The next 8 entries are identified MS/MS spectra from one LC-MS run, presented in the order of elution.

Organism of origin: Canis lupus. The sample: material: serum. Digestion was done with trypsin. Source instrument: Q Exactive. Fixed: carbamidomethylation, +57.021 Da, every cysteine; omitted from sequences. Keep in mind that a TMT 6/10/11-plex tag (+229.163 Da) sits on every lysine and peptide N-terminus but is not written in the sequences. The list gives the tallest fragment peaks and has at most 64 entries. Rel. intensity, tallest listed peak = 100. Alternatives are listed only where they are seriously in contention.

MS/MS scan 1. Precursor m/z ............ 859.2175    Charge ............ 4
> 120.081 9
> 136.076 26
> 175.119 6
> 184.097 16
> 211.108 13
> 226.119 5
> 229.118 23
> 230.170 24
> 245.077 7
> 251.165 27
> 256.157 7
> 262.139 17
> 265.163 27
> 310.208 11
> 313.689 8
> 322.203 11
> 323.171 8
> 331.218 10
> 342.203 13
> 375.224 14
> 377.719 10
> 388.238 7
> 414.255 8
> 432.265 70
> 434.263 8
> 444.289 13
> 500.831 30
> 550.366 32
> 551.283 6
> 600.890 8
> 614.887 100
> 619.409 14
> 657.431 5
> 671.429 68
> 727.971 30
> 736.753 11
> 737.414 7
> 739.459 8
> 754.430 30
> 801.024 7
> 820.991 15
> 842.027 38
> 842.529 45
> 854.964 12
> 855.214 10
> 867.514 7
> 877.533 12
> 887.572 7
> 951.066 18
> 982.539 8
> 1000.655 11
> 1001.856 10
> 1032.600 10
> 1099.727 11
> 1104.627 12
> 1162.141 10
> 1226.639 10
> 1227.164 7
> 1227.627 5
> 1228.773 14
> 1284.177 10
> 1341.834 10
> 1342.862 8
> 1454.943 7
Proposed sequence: TTPPQLDEDGSYFLYSKLSVDKSR
Confidence: 99%
Peak assignments: 120.081 -> imm(F), 136.076 -> imm(Y), 175.119 -> y1, 230.170 -> tag ion, 310.208 -> y3++, 323.171 -> internal-PPQ, 331.218 -> b1, 414.255 -> b2-H2O, 432.265 -> b2, 551.283 -> internal-PPQLD, 619.409 -> y3, 736.753 -> y15+++, 739.459 -> y9++, 754.430 -> b5, 820.991 -> y10++, 854.964 -> precursor-NH3++++, 855.214 -> precursor-NH3++++ isotope, 867.514 -> b6, 877.533 -> y11++, 951.066 -> y12++, 982.539 -> b7, 1032.600 -> y13++, 1104.627 -> y15++, 1162.141 -> y16++, 1284.177 -> y18++

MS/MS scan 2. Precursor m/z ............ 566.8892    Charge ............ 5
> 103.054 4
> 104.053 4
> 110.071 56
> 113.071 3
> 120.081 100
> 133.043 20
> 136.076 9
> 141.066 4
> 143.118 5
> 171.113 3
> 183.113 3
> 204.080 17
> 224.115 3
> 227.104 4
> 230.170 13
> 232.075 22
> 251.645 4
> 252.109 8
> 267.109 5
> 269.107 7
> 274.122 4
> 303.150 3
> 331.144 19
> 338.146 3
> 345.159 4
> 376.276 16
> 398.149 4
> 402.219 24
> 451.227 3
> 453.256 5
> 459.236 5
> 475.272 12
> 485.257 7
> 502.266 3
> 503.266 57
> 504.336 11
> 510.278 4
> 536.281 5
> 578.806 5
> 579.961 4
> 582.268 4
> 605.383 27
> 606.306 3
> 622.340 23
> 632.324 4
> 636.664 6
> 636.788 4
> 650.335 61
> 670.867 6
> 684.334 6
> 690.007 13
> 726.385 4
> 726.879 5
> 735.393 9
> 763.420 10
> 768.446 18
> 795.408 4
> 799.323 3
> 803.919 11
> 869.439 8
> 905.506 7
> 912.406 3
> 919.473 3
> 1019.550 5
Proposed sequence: GDTFICAVMHEALHNHYTQK
Confidence: 99%
Peak assignments: 104.053 -> imm(M), 110.071 -> imm(H), 120.081 -> imm(F), 133.043 -> imm(C(cam)), 136.076 -> imm(Y), 143.118 -> internal-AV-CO, 171.113 -> internal-AV, 204.080 -> internal-CA-CO, 224.115 -> internal-HN-CO, 230.170 -> tag ion, 232.075 -> internal-CA, 252.109 -> internal-HN, 267.109 -> internal-HE, 269.107 -> internal-MH, 274.122 -> internal-IC, 331.144 -> internal-CAV, 338.146 -> internal-HEA, 345.159 -> internal-ICA, 376.276 -> y1, 398.149 -> internal-MHE, 402.219 -> b2, 451.227 -> internal-HEAL, 453.256 -> y5++, 475.272 -> a3, 485.257 -> b3-H2O, 503.266 -> b3, 504.336 -> y2, 510.278 -> y6++, 536.281 -> y11+++, 578.806 -> y7++, 579.961 -> y12+++, 605.383 -> y3, 622.340 -> a4, 632.324 -> b4-H2O, 636.664 -> y14+++, 650.335 -> b4, 670.867 -> y9++, 690.007 -> y15+++, 726.385 -> y10-H2O++, 726.879 -> y10-NH3++, 735.393 -> y10++, 763.420 -> b5, 768.446 -> y4, 795.408 -> y11-NH3++, 803.919 -> y11++, 869.439 -> y12++, 905.506 -> y5, 1019.550 -> y6

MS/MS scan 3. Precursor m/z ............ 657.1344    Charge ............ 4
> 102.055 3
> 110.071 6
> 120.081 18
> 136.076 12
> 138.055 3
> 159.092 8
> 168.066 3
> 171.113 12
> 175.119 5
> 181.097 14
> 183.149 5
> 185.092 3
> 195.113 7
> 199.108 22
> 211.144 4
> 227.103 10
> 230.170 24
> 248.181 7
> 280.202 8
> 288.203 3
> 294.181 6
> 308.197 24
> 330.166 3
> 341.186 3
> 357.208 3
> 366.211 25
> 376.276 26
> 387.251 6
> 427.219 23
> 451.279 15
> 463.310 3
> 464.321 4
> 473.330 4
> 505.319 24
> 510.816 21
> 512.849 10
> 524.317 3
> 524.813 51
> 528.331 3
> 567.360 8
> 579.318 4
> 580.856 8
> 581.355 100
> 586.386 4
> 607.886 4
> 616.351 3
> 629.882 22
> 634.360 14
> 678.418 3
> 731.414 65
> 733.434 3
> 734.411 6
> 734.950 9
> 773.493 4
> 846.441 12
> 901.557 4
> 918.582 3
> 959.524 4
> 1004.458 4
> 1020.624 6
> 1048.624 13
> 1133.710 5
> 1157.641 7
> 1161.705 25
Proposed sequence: KADAGFLPPLPTLDPEEK
Confidence: 99%
Peak assignments: 102.055 -> imm(E), 120.081 -> imm(F), 171.113 -> internal-PT-CO, 181.097 -> internal-PT-H2O, 183.149 -> internal-LP-CO, 195.113 -> internal-PP, 199.108 -> internal-PT, 211.144 -> internal-LP, 227.103 -> internal-PE, 230.170 -> tag ion, 308.197 -> internal-LPP, 330.166 -> internal-TLD, 357.208 -> y4-H2O++, 366.211 -> y4++, 376.276 -> y1, 387.251 -> b3++, 427.219 -> internal-PTLD, 451.279 -> b5++, 505.319 -> y2, 524.813 -> b6++, 579.318 -> y8++, 581.355 -> b7++, 616.351 -> y3-H2O, 629.882 -> b8++, 634.360 -> y3, 731.414 -> y4, 734.950 -> b10++, 773.493 -> b3, 846.441 -> y5, 901.557 -> b5, 959.524 -> y6, 1020.624 -> a6, 1048.624 -> b6, 1133.710 -> a7, 1161.705 -> b7

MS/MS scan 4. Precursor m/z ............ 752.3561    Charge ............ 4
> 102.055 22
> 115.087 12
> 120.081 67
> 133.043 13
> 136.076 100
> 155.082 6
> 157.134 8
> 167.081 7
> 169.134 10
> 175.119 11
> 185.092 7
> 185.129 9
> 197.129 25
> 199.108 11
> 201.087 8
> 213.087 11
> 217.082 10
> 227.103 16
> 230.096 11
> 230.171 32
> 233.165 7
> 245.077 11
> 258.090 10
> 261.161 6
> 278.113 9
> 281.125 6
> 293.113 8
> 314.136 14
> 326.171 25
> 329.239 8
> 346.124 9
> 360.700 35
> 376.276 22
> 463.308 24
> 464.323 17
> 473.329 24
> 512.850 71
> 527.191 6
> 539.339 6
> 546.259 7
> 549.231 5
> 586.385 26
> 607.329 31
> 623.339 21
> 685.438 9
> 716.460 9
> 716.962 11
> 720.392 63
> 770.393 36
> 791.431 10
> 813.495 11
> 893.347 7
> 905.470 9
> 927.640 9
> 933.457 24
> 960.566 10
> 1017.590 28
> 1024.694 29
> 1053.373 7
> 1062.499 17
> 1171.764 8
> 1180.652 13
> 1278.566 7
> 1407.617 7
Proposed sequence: VYDYYETDEFAIAEYNAPCSK
Confidence: 99%
Peak assignments: 102.055 -> imm(E), 120.081 -> imm(F), 133.043 -> imm(C(cam)), 136.076 -> imm(Y), 157.134 -> internal-AI-CO, 185.129 -> internal-AI, 201.087 -> internal-AE, 217.082 -> internal-TD, 230.096 -> internal-PC-CO, 230.171 -> tag ion, 245.077 -> internal-DE, 258.090 -> internal-PC, 278.113 -> internal-YN, 293.113 -> internal-YE, 329.239 -> b1, 346.124 -> internal-ETD, 360.700 -> y4++, 376.276 -> y1, 463.308 -> y2, 607.329 -> b3, 623.339 -> y3, 720.392 -> y4, 770.393 -> b4, 791.431 -> y5, 905.470 -> y6, 933.457 -> b5, 1062.499 -> b6, 1278.566 -> b8, 1407.617 -> b9

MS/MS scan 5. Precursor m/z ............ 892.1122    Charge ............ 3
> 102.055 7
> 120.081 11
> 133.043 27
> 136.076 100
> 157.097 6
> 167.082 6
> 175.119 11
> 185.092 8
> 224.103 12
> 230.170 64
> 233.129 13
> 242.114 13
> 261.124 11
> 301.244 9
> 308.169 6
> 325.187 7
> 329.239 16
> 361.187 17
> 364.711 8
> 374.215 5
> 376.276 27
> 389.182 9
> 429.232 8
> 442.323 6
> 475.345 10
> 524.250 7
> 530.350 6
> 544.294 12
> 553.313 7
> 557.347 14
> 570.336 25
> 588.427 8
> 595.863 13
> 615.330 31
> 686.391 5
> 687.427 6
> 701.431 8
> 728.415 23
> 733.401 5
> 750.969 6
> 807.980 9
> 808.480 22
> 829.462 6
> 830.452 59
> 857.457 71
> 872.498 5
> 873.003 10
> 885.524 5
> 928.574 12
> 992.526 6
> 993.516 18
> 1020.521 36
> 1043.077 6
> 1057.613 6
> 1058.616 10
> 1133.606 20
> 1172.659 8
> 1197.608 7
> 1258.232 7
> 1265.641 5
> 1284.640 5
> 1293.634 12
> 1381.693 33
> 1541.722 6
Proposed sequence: EGQALEYLCPSGFYPYPVQAR
Confidence: 99%
Peak assignments: 102.055 -> imm(E), 120.081 -> imm(F), 133.043 -> imm(C(cam)), 136.076 -> imm(Y), 157.097 -> internal-PS-CO, 167.082 -> internal-PS-H2O, 175.119 -> y1, 185.092 -> internal-PS, 224.103 -> internal-PSG-H2O, 230.170 -> tag ion, 233.129 -> internal-YP-CO, 242.114 -> internal-PSG, 261.124 -> internal-YP, 325.187 -> internal-PVQ, 374.215 -> y3, 389.182 -> internal-PSGF, 544.294 -> b3, 553.313 -> y5-NH3, 570.336 -> y5, 615.330 -> b4, 728.415 -> b5, 733.401 -> y6, 829.462 -> a6, 830.452 -> y7, 857.457 -> b6, 992.526 -> a7, 993.516 -> y8, 1020.521 -> b7, 1133.606 -> b8, 1197.608 -> y10, 1265.641 -> a9, 1284.640 -> y11, 1293.634 -> b9, 1381.693 -> y12, 1541.722 -> y13

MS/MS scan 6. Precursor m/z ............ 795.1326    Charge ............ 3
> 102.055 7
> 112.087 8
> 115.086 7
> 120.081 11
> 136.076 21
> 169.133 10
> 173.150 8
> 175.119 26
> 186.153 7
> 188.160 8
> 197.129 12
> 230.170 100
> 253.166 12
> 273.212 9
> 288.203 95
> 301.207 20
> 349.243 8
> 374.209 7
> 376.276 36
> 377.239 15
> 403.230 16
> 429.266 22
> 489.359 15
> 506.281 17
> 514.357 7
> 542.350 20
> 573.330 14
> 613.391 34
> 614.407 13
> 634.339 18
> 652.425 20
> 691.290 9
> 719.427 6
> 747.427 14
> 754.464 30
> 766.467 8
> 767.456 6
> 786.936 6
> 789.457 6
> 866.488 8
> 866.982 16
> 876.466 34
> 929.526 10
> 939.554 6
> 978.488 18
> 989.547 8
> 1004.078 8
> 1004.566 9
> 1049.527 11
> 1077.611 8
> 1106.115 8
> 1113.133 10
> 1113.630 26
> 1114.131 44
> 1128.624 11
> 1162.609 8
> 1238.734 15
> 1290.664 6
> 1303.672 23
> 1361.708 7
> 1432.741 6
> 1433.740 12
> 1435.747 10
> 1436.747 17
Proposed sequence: FEQLELRPVLYNYLK
Confidence: 99%
Peak assignments: 102.055 -> imm(E), 112.087 -> imm(R-NH3), 120.081 -> imm(F), 136.076 -> imm(Y), 230.170 -> tag ion, 349.243 -> a1, 376.276 -> y1, 377.239 -> b1, 489.359 -> y2, 506.281 -> b2, 573.330 -> b7++, 634.339 -> b3, 652.425 -> y3, 719.427 -> a4, 747.427 -> b4, 754.464 -> y10++, 766.467 -> y4, 789.457 -> precursor-NH3+++, 866.488 -> b12++, 866.982 -> b12++ isotope, 876.466 -> b5, 929.526 -> y5, 939.554 -> y13++, 989.547 -> b6, 1004.078 -> y14++, 1004.566 -> b14++, 1128.624 -> b7-NH3, 1238.734 -> y8

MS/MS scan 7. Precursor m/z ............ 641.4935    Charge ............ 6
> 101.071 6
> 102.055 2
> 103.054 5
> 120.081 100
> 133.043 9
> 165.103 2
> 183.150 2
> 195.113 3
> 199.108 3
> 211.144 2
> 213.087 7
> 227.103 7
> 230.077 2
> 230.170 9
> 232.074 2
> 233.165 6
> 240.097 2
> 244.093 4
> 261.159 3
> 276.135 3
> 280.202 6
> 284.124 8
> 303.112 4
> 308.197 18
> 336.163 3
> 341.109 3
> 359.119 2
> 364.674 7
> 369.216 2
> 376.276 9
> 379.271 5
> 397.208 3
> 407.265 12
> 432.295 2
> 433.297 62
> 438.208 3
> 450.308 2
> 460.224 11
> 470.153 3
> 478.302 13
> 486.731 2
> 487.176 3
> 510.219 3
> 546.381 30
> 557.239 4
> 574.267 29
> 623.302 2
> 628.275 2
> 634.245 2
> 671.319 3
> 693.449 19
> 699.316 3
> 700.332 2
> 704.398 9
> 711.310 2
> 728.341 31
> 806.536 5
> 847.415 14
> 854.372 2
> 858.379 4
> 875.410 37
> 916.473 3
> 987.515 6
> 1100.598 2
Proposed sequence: DDNPGFPPLVAPEPDALCAAFQDNEQLFLGK
Confidence: 90%
Peak assignments: 101.071 -> imm(Q), 102.055 -> imm(E), 120.081 -> imm(F), 133.043 -> imm(C(cam)), 183.150 -> internal-PL-CO, 195.113 -> internal-PP, 199.108 -> internal-PE-CO, 211.144 -> internal-PL, 213.087 -> internal-PD, 227.103 -> internal-PE, 230.077 -> internal-DN, 230.170 -> tag ion, 232.074 -> internal-CA, 233.165 -> internal-LF-CO, 244.093 -> internal-QD, 261.159 -> internal-LF, 276.135 -> internal-FQ, 284.124 -> internal-PDA, 303.112 -> internal-CAA, 308.197 -> internal-PPL, 341.109 -> internal-DNE-H2O, 359.119 -> internal-DNE, 376.276 -> y1, 397.208 -> internal-VAPE, 407.265 -> internal-PPLV, 433.297 -> y2, 460.224 -> b2, 478.302 -> internal-PPLVA, 487.176 -> internal-QDNE, 510.219 -> internal-PEPDA, 546.381 -> y3, 557.239 -> b3-NH3, 574.267 -> b3, 623.302 -> internal-PEPDAL, 628.275 -> internal-PDALCA, 671.319 -> b4, 693.449 -> y4, 711.310 -> b5-NH3, 728.341 -> b5, 806.536 -> y5, 847.415 -> a6, 858.379 -> b6-NH3, 875.410 -> b6

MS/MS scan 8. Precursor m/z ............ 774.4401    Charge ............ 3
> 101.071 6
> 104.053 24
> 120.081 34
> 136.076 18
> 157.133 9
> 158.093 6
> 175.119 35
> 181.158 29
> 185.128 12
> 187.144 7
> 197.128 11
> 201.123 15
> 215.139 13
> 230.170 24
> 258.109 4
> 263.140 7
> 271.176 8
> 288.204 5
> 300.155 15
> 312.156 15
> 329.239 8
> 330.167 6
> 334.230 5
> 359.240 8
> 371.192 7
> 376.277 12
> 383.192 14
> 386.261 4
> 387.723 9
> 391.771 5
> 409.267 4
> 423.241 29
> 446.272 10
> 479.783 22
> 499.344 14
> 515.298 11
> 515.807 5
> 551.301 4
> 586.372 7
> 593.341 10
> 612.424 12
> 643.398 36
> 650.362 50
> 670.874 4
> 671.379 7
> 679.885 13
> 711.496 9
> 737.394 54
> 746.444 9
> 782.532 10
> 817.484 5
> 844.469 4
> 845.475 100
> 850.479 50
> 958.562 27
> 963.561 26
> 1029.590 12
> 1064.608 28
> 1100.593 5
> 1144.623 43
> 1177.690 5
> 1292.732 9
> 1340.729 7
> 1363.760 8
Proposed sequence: VGLSGMAIADITLLSGFSALR
Confidence: 99%
Peak assignments: 104.053 -> imm(M), 120.081 -> imm(F), 157.133 -> internal-AI-CO, 158.093 -> y1-NH3, 175.119 -> y1, 185.128 -> internal-AI, 187.144 -> internal-IT-CO, 197.128 -> internal-IT-H2O, 201.123 -> internal-LS, 215.139 -> internal-IT, 230.170 -> tag ion, 271.176 -> y2-NH3, 288.204 -> y2, 300.155 -> internal-IAD, 312.156 -> internal-DIT-H2O, 329.239 -> b1, 330.167 -> internal-DIT, 359.240 -> y3, 371.192 -> internal-AIAD, 386.261 -> b2, 446.272 -> y4, 499.344 -> b3, 586.372 -> b4, 593.341 -> y5, 643.398 -> b5, 650.362 -> y6, 737.394 -> y7, 817.484 -> a7, 845.475 -> b7, 850.479 -> y8, 958.562 -> b8, 963.561 -> y9, 1029.590 -> b9, 1064.608 -> y10, 1144.623 -> b10, 1177.690 -> y11, 1292.732 -> y12, 1363.760 -> y13